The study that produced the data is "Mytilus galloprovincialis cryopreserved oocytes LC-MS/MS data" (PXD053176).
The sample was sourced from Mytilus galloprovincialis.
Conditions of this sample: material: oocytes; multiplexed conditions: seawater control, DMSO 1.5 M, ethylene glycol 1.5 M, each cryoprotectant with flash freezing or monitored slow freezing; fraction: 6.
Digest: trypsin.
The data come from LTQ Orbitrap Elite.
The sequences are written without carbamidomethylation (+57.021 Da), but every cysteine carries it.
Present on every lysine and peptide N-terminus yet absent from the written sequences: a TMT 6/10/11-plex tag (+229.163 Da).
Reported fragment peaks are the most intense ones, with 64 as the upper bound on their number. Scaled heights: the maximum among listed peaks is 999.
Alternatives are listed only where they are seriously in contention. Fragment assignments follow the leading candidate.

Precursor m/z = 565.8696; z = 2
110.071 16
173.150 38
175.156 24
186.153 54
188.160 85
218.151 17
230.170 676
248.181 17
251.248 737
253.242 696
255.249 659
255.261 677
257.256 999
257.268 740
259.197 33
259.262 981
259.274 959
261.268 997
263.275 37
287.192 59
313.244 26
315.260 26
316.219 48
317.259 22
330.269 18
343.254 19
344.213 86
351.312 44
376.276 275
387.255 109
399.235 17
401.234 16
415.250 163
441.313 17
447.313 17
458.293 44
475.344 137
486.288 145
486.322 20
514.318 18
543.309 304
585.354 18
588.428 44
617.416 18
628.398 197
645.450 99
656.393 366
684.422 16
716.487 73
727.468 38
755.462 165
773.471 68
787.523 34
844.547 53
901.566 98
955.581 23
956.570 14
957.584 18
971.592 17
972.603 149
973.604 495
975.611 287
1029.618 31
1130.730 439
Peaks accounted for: 376.276 is y1 +K, 475.344 is y2 +V, 588.428 is y3 +L, 645.450 is y4 +G, 716.487 is y5 +A, 787.523 is y6 +A, 844.547 is y7 +G, 287.192 is b1 +G, 344.213 is b2 +G, 415.250 is b3 +A, 486.288 is b4 +A, 543.309 is b5 +G, 656.393 is b6 +L, 755.462 is b7 +V, 259.197 is a1, 316.219 is a2, 387.255 is a3, 458.293 is a4, 628.398 is a6, 727.468 is a7, 1130.730 is parent, 230.170 is cleaved tag
Call: GGAAGLVK
Estimated confidence: 99%
Competing matches: n/a
Modified residues: only the fixed ones
Error: +1.9 ppm
Intensity explained: 28%
Order taken from the database: none